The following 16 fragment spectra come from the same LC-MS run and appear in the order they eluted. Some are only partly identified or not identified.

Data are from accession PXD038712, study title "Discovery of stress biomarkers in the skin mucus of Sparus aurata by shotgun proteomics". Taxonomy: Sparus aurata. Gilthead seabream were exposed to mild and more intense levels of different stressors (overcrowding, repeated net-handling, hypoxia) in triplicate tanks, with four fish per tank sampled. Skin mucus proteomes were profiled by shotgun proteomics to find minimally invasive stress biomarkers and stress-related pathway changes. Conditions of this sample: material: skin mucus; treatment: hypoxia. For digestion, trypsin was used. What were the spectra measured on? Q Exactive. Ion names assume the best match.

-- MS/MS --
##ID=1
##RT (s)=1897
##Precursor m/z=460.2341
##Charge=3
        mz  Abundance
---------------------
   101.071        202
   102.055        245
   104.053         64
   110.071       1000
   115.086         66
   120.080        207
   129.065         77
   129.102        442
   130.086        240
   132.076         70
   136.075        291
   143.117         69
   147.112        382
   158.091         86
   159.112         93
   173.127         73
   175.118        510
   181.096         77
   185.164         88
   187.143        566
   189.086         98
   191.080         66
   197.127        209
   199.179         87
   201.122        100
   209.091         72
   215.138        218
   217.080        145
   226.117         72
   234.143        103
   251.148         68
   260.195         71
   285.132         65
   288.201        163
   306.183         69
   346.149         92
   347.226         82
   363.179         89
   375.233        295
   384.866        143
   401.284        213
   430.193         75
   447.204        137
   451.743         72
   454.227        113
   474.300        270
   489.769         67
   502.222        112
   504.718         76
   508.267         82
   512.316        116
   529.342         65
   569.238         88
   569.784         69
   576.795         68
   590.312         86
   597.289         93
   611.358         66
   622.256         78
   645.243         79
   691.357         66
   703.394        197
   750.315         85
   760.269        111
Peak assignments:
175.118  y1 +R
375.233  y3 +TV
474.300  y4 +V
611.358  y5 +H
306.183  y5++
508.267  y8++ +FEQ
576.795  y9++ +H
384.866  y9+++
158.091  y1-NH3
209.091  b2-H2O
346.149  b3-H2O
622.256  b5-H2O
750.315  b6-H2O
102.055  a1
454.227  precursor-H2O+++
101.071  Imm-Q
110.071  Imm-H
120.080  Imm-F
Candidate sequences: {"EPHFEQHVTVR": "99%"}
Modifications: none
Elemental formula: C61H91N19O18
Bond coverage: 6 of 10
Order not fixed by the main ion series: E1-P2, F4-Q6, T9-V10

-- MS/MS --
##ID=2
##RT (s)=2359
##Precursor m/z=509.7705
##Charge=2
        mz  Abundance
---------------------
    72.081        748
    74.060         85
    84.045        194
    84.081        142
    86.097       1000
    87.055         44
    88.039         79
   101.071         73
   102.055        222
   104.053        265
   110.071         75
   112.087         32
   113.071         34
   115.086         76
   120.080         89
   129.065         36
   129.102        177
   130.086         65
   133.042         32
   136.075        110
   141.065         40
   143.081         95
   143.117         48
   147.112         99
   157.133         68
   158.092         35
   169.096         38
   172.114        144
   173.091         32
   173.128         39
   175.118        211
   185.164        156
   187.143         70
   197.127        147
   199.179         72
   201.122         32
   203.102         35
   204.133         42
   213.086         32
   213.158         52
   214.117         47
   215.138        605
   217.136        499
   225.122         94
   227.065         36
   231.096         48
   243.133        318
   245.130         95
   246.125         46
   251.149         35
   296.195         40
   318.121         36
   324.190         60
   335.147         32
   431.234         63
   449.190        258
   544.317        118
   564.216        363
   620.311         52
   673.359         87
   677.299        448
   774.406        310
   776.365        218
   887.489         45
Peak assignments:
175.118  y1 +R
431.234  y3 +QQ
544.317  y4 +L
673.359  y5 +E
774.406  y6 +T
887.489  y7 +L
245.130  b2 +ML
158.092  y1-NH3
217.136  a2
74.060  Imm-T
84.045  Imm-E-H2O
86.097  Imm-L/I
101.071  Imm-Q
102.055  Imm-E
104.053  Imm-M
112.087  Imm-R-NH3
Candidate sequences: {"MLTELQQR": "99%"}
Modifications: none
Elemental formula: C42H75N13O14S
Bond coverage: 6 of 7
Order not fixed by the main ion series: none
Likely interfering peptide: ELVLDNC(+57.02)R/2 at m/z 509.75, with b2 243.133, y2 335.147, y3 449.190, y4 564.216, y5 677.299, y6 776.365

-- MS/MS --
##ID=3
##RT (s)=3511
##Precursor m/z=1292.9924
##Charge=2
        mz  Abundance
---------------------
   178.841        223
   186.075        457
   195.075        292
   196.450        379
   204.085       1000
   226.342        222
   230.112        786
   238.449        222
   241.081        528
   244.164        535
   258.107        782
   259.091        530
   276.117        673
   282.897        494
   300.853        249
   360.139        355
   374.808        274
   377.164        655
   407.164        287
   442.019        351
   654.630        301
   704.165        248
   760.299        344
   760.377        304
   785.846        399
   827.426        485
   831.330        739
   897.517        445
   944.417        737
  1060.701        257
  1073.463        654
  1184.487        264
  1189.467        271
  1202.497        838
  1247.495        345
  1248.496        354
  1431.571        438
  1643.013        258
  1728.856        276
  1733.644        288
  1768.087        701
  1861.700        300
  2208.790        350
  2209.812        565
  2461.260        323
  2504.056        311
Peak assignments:
276.117  y2 +QE
377.164  y3 +T
760.299  b6
831.330  b7 +A
944.417  b8 +L
1073.463  b9 +E
1202.497  b10 +E
1431.571  b13 +GGD
1861.700  b17
2208.790  b20 +SME
258.107  y2-H2O
259.091  y2-NH3
360.139  y3-NH3
1184.487  b10-H2O
Candidate sequences: {"KEEEDEALEEGGDGEDESMETQE": "90%"}
Modifications: none
Elemental formula: C100H153N25O53S
Bond coverage: 9 of 22
Order not fixed by the main ion series: K1-E6, G11-D13, G14-E17, S18-E20, Q22-E23

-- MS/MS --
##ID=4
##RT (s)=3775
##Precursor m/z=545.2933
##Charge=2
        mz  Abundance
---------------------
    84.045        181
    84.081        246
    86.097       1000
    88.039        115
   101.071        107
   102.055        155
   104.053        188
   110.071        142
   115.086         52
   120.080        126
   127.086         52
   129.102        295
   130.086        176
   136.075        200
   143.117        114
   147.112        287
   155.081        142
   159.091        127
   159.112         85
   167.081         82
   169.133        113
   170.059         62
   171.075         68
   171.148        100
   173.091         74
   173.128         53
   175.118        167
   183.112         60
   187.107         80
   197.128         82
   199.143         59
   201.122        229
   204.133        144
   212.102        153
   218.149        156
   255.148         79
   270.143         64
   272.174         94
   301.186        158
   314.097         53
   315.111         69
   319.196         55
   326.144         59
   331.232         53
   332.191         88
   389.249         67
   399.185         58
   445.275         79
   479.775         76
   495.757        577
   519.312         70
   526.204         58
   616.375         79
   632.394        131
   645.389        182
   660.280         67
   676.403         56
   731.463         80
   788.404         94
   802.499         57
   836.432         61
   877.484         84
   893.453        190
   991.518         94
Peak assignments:
147.112  y1 +K
218.149  y2 +A
331.232  y3 +L
676.403  y6 +TML
836.432  y7 +C(+57.02)
893.453  y8 +G
495.757  y9++ +P
197.128  b2 +VP
129.102  y1-H2O
130.086  y1-NH3
201.122  y2-NH3
169.133  a2
315.111  internal-PGC(+57.02)
660.280  internal-PGC(+57.02)TML
84.081  Imm-K-NH3
86.097  Imm-L/I
104.053  Imm-M
Candidate sequences: {"VPGC(+57.02)TMLLAK": "99%"}
Modifications: carbamidomethylation on C4
Elemental formula: C47H84N12O13S2
Bond coverage: 7 of 9
Order not fixed by the main ion series: T5-L7

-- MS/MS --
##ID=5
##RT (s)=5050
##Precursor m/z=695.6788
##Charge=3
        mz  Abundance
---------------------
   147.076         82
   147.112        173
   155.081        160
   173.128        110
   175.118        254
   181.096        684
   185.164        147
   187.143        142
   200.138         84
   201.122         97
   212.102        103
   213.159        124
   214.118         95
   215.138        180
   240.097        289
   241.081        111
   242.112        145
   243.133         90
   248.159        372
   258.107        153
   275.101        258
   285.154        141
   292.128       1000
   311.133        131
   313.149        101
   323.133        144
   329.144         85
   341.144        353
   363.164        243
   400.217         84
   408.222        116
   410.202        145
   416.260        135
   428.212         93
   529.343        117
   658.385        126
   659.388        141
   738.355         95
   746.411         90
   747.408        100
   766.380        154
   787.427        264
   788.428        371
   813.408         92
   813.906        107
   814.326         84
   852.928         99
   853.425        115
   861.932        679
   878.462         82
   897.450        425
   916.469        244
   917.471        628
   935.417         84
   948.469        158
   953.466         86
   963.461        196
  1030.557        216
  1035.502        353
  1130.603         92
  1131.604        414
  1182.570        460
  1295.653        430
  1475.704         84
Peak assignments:
147.112  y1 +K
248.159  y2 +T
948.469  y8
1035.502  y9 +S
1182.570  y10 +F
1295.653  y11 +L
813.408  y15++
897.450  y17++ +AP
292.128  b2 +YQ
363.164  b3 +A
275.101  b2-NH3
242.112  internal-PGS
313.149  internal-APGS
329.144  internal-PGSS
428.212  internal-PGSSV
813.906  y15++ iso1
Candidate sequences: {"YQAPGSSVLFSSNLRDDTK": "99%"}
Modifications: none
Elemental formula: C90H141N25O32
Bond coverage: 9 of 18
Order not fixed by the main ion series: Y1-Q2, G5-V8, S12-D17

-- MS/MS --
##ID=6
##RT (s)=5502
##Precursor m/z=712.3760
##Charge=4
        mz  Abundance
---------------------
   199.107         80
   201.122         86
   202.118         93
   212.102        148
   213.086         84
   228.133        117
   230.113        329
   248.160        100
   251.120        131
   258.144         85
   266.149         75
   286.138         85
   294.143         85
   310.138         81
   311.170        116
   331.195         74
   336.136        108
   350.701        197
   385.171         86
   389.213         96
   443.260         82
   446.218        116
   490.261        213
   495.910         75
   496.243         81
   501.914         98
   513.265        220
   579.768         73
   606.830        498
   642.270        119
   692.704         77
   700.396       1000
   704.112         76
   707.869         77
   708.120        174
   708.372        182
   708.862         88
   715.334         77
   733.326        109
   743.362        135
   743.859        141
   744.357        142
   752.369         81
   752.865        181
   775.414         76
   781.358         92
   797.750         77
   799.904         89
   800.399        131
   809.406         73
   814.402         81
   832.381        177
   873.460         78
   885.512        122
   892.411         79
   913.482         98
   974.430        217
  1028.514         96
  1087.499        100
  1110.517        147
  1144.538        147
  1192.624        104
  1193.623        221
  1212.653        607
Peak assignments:
389.213  y3 +NQK
490.261  y4 +T
700.396  y6 +PI
350.701  y6++
885.512  y8 +GK
443.260  y8++
1212.653  y11 +PTE
606.830  y11++
775.414  y14++ +HSI
230.113  b2 +QT
258.144  y2-NH3
212.102  b2-H2O
213.086  b2-NH3
311.170  b3-H2O
892.411  b8-NH3
446.218  b8-H2O++
752.369  b13-H2O++
752.865  b13-NH3++
809.406  b14-NH3++
202.118  a2
707.869  precursor-H2O++++
708.120  precursor-NH3++++
199.107  internal-PT
201.122  internal-TV
228.133  internal-VQ
385.171  internal-PTEG
513.265  internal-PTEGK
708.372  precursor-NH3++++ iso1
Candidate sequences: {"QTVQDTVHIFQHSIPTEGKPITNQK": "90%"}
Modifications: none
Elemental formula: C125H200N36O40
Bond coverage: 7 of 24
Order not fixed by the main ion series: Q1-T2, V3-Q11, H12-I14, P15-E17, G18-K19, P20-I21, N23-K25

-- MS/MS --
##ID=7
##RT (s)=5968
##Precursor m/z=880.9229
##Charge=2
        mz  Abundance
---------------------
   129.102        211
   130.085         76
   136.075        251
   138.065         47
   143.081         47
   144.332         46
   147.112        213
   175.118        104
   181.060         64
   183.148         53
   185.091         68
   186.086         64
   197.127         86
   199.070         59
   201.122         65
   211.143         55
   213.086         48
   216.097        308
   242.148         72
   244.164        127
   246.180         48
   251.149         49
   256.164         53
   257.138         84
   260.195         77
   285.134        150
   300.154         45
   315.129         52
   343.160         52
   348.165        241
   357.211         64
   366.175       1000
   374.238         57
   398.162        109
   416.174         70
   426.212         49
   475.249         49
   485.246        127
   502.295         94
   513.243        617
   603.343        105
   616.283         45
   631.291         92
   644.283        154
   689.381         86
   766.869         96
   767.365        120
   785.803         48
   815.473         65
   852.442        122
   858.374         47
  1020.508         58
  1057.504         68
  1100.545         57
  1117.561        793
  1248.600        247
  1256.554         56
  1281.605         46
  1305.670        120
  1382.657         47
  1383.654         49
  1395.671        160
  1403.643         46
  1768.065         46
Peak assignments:
147.112  y1 +K
260.195  y2 +L
374.238  y3 +N
502.295  y5 +GA
603.343  y6 +T
1020.508  y10
1117.561  y11 +P
1248.600  y12 +M
1395.671  y13 +F
766.869  y14++ +H
366.175  b3 +DIH
513.243  b4 +F
644.283  b5 +M
129.102  y1-H2O
130.085  y1-NH3
357.211  y3-NH3
348.165  b3-H2O
201.122  a2
485.246  a4
186.086  internal-AN
251.149  internal-IH
257.138  internal-HF-CO
285.134  internal-HF
416.174  internal-HFM
767.365  y14++ iso1
Candidate sequences: {"DIHFMPC(+57.02)SGLTGANLK": "99%"}
Modifications: carbamidomethylation on C7
Elemental formula: C76H121N21O23S2
Bond coverage: 10 of 15
Order not fixed by the main ion series: D1-I2, C7-L10, G12-A13

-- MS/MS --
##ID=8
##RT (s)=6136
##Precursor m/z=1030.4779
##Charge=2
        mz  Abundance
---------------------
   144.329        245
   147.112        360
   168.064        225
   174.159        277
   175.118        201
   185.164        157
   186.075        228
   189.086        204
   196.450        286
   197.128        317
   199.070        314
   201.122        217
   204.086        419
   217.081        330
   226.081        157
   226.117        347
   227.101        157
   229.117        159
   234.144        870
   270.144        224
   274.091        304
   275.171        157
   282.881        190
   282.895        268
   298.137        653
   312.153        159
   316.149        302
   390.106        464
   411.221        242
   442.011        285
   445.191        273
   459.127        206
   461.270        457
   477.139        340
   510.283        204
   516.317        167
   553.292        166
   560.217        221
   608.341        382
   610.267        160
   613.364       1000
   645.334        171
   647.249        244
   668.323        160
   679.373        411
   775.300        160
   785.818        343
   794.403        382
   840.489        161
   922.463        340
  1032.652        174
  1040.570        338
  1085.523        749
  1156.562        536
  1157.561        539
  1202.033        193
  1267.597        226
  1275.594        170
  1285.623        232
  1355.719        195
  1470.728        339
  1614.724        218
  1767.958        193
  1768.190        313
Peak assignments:
147.112  y1 +K
275.171  y2 +Q
516.317  y4 +QI
613.364  y5 +P
840.489  y7 +NL
1040.570  y9 +AE
1355.719  y12 +DTV
1470.728  y13 +D
390.106  b3 +C(+57.02)ND
477.139  b4 +S
459.127  b4-H2O
Candidate sequences: {"C(+57.02)NDSLDDTVAENLPQIQK": "90%"}
Modifications: carbamidomethylation on C1
Elemental formula: C84H138N24O34S
Bond coverage: 10 of 17
Order not fixed by the main ion series: C1-D3, D7-V9, A10-E11, N12-L13, Q15-I16

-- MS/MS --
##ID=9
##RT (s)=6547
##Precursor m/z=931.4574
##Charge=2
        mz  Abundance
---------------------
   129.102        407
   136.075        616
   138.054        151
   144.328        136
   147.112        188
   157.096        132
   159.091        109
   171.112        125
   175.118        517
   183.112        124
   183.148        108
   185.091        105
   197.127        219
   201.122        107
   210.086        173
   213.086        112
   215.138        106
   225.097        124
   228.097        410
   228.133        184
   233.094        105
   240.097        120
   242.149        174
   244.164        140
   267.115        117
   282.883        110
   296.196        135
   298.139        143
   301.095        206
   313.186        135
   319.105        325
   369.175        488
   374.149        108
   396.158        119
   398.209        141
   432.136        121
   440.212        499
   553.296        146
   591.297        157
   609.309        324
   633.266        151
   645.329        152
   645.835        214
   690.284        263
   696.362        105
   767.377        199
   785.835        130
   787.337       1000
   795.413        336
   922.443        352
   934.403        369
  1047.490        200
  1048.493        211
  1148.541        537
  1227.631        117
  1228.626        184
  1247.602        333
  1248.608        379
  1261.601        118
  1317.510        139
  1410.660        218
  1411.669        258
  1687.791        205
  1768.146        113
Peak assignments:
175.118  y1 +R
609.309  y4 +YRD
298.139  b3 +(-17.03)-QSV
369.175  b4 +A
440.212  b5 +A
553.296  b6 +L
1687.791  b15
591.297  y4-H2O
922.443  precursor-H2O++
242.149  internal-VAA
313.186  internal-ALQ
136.075  Imm-Y
Candidate sequences: {"(-17.03)-QSVAALQTQLDDYRDR": "90%"}
Modifications: cyclisation to pyroglutamate on the N-terminus
Elemental formula: C78H124N24O29
Bond coverage: 6 of 15
Order not fixed by the main ion series: Q1-V3, Q7-D12, Y13-D15

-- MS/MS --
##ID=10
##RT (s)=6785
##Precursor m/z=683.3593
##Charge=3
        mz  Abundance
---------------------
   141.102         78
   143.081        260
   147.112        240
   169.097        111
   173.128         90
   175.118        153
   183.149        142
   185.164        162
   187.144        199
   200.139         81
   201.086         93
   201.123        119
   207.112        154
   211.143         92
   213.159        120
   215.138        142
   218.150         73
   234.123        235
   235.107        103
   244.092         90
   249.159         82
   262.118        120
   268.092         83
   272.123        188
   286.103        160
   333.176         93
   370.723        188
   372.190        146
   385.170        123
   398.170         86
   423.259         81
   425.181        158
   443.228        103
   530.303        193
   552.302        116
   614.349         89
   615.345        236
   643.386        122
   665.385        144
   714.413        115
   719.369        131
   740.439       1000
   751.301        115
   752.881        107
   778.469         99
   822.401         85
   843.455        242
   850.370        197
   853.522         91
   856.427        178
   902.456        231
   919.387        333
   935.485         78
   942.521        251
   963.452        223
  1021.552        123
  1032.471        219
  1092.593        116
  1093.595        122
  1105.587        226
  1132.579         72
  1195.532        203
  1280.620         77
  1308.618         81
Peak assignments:
175.118  y1 +R
530.303  y5
643.386  y6 +I
740.439  y7 +P
370.723  y7++
853.522  y8 +L
244.092  b2 +EN
919.387  b7
1032.471  b8 +I
1195.532  b9 +Y
1308.618  b10 +L
1280.620  a10
Candidate sequences: {"ENFREQDIYLPIANVAR": "99%"}
Modifications: none
Elemental formula: C91H142N26O28
Bond coverage: 8 of 16
Order not fixed by the main ion series: E1-N2, F3-D7, A13-A16

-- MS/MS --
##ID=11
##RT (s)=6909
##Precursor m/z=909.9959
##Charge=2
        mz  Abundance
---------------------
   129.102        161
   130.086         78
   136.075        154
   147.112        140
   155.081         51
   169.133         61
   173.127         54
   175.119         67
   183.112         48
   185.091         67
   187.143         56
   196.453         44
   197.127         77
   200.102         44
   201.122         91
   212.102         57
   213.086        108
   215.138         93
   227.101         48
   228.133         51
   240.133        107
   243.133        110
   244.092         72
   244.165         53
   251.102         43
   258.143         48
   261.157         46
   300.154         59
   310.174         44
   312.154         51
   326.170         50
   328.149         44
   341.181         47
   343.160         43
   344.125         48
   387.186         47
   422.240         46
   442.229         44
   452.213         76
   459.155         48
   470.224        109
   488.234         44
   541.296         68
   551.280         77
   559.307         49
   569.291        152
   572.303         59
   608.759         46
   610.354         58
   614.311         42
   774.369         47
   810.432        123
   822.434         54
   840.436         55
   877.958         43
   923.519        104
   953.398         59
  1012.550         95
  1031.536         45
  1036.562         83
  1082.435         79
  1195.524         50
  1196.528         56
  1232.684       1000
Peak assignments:
147.112  y1 +K
310.174  y2 +Y
822.434  y7
1036.562  y9 +LT
1232.684  y11 +PV
258.143  b3 +GSL
387.186  b4 +E
488.234  b5 +T
129.102  y1-H2O
130.086  y1-NH3
240.133  b3-H2O
470.224  b5-H2O
569.291  b6-H2O
169.133  internal-VP-CO
173.127  internal-SL-CO
183.112  internal-SL-H2O
187.143  internal-LT-CO
197.127  internal-VP
200.102  internal-AQ
201.122  internal-SL
215.138  internal-LT
243.133  internal-LE
442.229  internal-QAEI
610.354  internal-PVLTAQ
136.075  Imm-Y
Candidate sequences: {"GSLETVPVLTAQAEIYK": "99%"}
Modifications: none
Elemental formula: C82H135N19O27
Bond coverage: 8 of 16
Order not fixed by the main ion series: G1-L3, P7-V8, L9-T10, A11-I15

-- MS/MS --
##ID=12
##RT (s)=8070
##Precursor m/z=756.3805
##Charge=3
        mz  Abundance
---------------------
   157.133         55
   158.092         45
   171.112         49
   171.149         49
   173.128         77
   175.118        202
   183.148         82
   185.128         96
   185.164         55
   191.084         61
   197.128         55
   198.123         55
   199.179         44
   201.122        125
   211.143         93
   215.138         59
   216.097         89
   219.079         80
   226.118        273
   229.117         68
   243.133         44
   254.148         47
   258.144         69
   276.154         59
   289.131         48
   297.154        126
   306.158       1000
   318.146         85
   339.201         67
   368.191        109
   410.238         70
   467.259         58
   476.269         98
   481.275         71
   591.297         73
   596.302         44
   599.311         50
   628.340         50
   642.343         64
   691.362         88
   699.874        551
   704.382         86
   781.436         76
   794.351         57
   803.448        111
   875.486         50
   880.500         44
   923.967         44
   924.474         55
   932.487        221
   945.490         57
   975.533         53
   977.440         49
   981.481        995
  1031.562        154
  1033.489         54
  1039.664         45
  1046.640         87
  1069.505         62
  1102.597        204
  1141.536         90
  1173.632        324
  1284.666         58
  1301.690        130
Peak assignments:
175.118  y1 +R
306.158  y2 +M
794.351  y6
1141.536  y9 +YAI
185.128  b2 +IA
923.967  b15++
981.481  b16++ +D
158.092  y1-NH3
289.131  y2-NH3
1033.489  y16-NH3++
157.133  a2
924.474  b15++ iso1
Candidate sequences: {"IALEEERREYAILMEDMR": "90%"}
Modifications: none
Elemental formula: C96H159N27O32S2
Bond coverage: 6 of 17
Order not fixed by the main ion series: I1-A2, L3-E9, Y10-I12, L13-E15

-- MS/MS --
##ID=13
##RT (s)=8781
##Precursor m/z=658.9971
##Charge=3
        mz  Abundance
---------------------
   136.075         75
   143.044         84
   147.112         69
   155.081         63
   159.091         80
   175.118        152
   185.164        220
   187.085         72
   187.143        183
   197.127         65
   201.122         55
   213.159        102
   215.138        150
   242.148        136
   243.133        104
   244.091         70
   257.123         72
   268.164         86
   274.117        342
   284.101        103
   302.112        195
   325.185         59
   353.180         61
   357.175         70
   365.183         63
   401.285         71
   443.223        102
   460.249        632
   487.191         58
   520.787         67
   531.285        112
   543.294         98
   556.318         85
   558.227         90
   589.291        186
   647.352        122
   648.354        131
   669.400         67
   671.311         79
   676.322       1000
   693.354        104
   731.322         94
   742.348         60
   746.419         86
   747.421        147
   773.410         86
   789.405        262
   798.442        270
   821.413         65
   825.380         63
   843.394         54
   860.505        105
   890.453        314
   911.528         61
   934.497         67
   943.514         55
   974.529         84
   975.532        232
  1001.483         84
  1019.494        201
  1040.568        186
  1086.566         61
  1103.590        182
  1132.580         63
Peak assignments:
175.118  y1 +R
460.249  y4 +PTS
589.291  y5 +E
676.322  y6 +S
789.405  y7 +I
890.453  y8 +T
1019.494  y9 +E
1132.580  y10 +L
773.410  y15++
302.112  b2 +DW
487.191  b4 +QG
558.227  b5 +A
671.311  b6 +L
742.348  b7 +A
843.394  b8 +T
443.223  y4-NH3
1001.483  y9-H2O
284.101  b2-H2O
825.380  b8-H2O
274.117  a2
187.143  internal-TL-CO
197.127  internal-TL-H2O
201.122  internal-IS
215.138  internal-TL
242.148  internal-GAL
243.133  internal-LE
257.123  internal-QGA
159.091  Imm-W
Candidate sequences: {"DWQGALATLETISEPTSR": "99%"}
Modifications: none
Elemental formula: C85H135N23O31
Bond coverage: 14 of 17
Order not fixed by the main ion series: D1-W2, P15-S17
Likely interfering peptide: RTLQGLEIELQSQLSMK/3 at m/z 658.69, with y1 147.112, y3 365.183, b5 556.318, b6 669.400, y6 693.354, b7 798.442, y7 821.413, b8 911.528, y8 934.497, b9 1040.568

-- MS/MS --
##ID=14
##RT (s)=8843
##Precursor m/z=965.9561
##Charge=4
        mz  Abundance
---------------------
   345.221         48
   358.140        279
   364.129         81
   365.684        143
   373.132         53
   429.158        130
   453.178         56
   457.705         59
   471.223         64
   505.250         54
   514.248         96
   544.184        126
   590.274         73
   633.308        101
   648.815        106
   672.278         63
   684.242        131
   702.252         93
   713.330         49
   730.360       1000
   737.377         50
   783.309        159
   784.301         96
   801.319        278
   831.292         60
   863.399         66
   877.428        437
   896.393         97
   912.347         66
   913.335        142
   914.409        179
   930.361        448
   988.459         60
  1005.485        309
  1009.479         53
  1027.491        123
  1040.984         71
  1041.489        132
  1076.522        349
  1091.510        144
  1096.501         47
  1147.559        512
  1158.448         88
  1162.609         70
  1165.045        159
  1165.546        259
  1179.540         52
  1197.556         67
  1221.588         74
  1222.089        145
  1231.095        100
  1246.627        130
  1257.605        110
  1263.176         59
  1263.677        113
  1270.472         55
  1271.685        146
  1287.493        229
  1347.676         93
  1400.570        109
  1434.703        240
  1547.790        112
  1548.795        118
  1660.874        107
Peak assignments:
345.221  y3 +GLR
505.250  y4 +C(+57.02)
633.308  y6 +GA
730.360  y7 +P
365.684  y7++
877.428  y8 +F
1005.485  y9 +Q
1076.522  y10 +A
1147.559  y11 +A
1246.627  y12 +V
1347.676  y13 +T
1434.703  y14 +S
1547.790  y15 +L
1660.874  y16 +L
1231.095  y24++
672.278  b6
801.319  b7 +E
930.361  b8 +E
1158.448  b10 +PM
1287.493  b11 +E
1400.570  b12 +I
713.330  y7-NH3
988.459  y9-NH3
1222.089  y24-H2O++
783.309  b7-H2O
784.301  b7-NH3
912.347  b8-H2O
913.335  b8-NH3
1270.472  b11-NH3
358.140  internal-EPM
373.132  internal-EEN
429.158  internal-PSED
471.223  internal-PMEI
544.184  internal-PSEDD
1548.795  y15 iso1
Candidate sequences: {"VAEEENEEPMEIPSEDDGTVLLSTVAAQFPGAC(+57.02)GLR": "99%"}
Modifications: carbamidomethylation on C33
Elemental formula: C163H258N42O62S2
Bond coverage: 19 of 35
Order not fixed by the main ion series: V1-N6, P9-M10, P13-V20, G31-A32, G34-R36

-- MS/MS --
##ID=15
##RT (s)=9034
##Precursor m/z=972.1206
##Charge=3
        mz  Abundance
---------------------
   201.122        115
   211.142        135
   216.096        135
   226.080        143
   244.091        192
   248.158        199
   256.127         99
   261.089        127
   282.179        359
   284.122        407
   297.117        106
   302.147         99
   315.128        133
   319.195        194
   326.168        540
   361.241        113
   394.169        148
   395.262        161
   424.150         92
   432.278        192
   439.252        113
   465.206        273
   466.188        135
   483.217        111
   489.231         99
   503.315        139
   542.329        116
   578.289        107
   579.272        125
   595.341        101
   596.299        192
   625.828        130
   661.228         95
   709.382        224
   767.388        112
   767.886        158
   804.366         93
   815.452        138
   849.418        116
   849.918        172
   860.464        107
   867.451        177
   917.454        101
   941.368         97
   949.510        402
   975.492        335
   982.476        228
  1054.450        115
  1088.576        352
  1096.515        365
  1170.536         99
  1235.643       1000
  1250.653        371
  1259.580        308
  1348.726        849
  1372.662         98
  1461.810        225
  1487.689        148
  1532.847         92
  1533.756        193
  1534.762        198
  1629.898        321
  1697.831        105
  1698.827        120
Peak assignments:
248.158  y2 +TK
361.241  y3 +L
432.278  y4 +A
595.341  y5 +Y
709.382  y6 +N
867.451  y8 +SA
982.476  y9 +D
1096.515  y10 +N
1259.580  y11 +Y
1372.662  y12 +L
1487.689  y13 +D
1697.831  y15 +PL
849.418  y15++
941.368  b8
1054.450  b9 +L
661.228  b6-H2O
326.168  internal-PLD
424.150  internal-MEY
439.252  internal-PLDL
489.231  internal-YPLD
849.918  y15++ iso1
1698.827  y15 iso1
Candidate sequences: {"EASMMEYVLYPLDLYNDSANYALTK": "99%"}
Modifications: none
Elemental formula: C131H196N28O43S2
Bond coverage: 14 of 24
Order not fixed by the main ion series: E1-V8, P11-L12, S18-A19, T24-K25
Likely interfering peptide: ENAPAIIFIDEIDAIATK/2 at m/z 972.52, with b2 244.091, b3 315.128, y3 319.195, b5 483.217, y5 503.315, b6 596.299, y8 860.464, y9 975.492, y10 1088.576, y11 1235.643, y12 1348.726, y13 1461.810, y14 1532.847, y15 1629.898

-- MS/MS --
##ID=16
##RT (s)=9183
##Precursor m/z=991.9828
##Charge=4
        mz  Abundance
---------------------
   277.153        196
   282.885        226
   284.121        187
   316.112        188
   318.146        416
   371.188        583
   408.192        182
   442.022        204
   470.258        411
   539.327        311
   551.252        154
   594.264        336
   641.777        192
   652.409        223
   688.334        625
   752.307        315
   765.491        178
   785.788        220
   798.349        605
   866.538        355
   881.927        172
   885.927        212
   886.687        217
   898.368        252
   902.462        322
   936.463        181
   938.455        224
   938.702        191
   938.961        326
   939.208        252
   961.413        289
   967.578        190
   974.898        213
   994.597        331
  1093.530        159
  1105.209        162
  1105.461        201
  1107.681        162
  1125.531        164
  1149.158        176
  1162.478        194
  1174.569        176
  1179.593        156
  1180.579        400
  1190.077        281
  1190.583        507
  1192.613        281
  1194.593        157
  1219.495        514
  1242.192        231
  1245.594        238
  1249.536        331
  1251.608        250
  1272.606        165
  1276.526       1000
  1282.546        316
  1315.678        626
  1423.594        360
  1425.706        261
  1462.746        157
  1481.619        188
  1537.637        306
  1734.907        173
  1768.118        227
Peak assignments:
539.327  y5
652.409  y6 +L
765.491  y7 +L
866.538  y8 +T
994.597  y9 +Q
1107.681  y10 +L
967.578  y17++
1180.579  y31+++
938.455  y33++++ +PN
938.702  y33++++ iso1
938.961  y33++++ iso2
939.208  y33++++ iso3
Candidate sequences: {"DVPNPNQEDDDDEGETFNPLRVDVFLQTLLHLAAK": "60%"}